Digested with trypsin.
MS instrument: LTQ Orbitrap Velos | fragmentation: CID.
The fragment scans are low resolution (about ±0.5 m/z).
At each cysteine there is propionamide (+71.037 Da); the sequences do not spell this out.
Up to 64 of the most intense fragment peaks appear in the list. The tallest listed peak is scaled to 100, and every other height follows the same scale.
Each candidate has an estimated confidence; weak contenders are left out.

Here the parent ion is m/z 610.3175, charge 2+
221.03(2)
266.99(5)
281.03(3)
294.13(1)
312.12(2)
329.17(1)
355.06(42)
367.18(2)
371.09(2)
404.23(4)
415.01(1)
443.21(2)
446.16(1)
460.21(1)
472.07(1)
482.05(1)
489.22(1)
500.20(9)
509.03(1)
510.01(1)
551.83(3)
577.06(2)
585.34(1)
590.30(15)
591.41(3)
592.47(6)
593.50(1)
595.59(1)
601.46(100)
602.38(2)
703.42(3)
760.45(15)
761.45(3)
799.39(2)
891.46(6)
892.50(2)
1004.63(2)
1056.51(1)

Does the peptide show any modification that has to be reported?
No, there is none to report.

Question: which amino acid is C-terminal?
The residue is lysine (K).

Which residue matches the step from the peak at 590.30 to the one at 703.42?
The distance between the peaks is 113.12, which fits the residue mass of leucine or isoleucine (L/I), 113.08.

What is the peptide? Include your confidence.
QSIMGLWWAK (confidence 99%)

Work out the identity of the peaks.
404.23 → y3 +WAK
590.30 → y4 +W
703.42 → y5 +L
760.45 → y6 +G
891.46 → y7 +M
1004.63 → y8 +I
443.21 → b4-NH3
500.20 → b5-NH3
799.39 → b7-NH3
601.46 → p-H2O 2+
591.41 → y4 isotope
761.45 → y6 isotope
892.50 → y7 isotope

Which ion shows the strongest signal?
The annotation at m/z 601.46 is p-H2O 2+, which stands for the whole peptide after loss of water.

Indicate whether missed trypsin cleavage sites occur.
None were missed.